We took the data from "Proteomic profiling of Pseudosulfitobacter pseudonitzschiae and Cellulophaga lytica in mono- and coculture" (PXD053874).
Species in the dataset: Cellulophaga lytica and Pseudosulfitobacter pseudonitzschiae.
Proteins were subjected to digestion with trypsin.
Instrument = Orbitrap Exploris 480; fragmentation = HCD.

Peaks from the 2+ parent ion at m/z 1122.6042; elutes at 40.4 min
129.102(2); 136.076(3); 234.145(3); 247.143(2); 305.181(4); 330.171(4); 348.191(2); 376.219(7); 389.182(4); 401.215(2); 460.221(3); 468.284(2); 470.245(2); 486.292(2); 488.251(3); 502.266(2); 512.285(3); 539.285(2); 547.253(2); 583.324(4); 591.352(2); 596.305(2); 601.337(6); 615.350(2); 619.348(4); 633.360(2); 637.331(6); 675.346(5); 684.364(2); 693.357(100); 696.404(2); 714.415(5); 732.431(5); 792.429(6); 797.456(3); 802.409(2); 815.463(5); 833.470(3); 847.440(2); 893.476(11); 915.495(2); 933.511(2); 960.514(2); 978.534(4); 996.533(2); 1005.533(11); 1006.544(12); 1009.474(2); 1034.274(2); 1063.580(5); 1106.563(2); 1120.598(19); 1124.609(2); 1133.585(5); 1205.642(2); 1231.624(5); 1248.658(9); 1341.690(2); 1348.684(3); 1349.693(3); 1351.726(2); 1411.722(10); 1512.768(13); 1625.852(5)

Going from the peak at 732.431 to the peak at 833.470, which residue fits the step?
Measured gap 101.039 versus residue mass 101.048: a match to threonine (T).

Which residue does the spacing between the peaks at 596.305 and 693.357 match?
Observed difference: 97.052. Matching residue: proline (P). Residue mass: 97.053.

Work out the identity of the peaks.
  234.145 y2+
  305.181 y3+
  376.219 y4+
  539.285 y5+
  596.305 y6+
  693.357 y7+
  792.429 y8+
  893.476 y9+
  1006.544 y10+
  1063.580 y11+
  1120.598 y12+
  1248.658 y13+
  1411.722 y14+
  1512.768 y15+
  1625.852 y16+
  247.143 b2+
  348.191 b3+
  619.348 b6+
  732.431 b7+
  833.470 b8+
  996.533 b9+
  1124.609 b10+
  1351.726 b13+
  129.102 y1-H2O+
  675.346 y7-H2O+
  1231.624 y13-NH3+
  401.215 b4-H2O+
  488.251 b5-H2O+
  601.337 b6-H2O+
  714.415 b7-H2O+
  815.463 b8-H2O+
  978.534 b9-H2O+
  591.352 a6+
  389.182 int PGYA
  460.221 int PGYAA
  547.253 int PGYAAS
  136.076 imm Y

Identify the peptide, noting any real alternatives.
VFTASLLTYQGGITVPGYAASK
Match confidence: confident, 99%

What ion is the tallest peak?
mz=693.357; ion=y7+; description=the last 7 residues (PGYAASK), charge 1+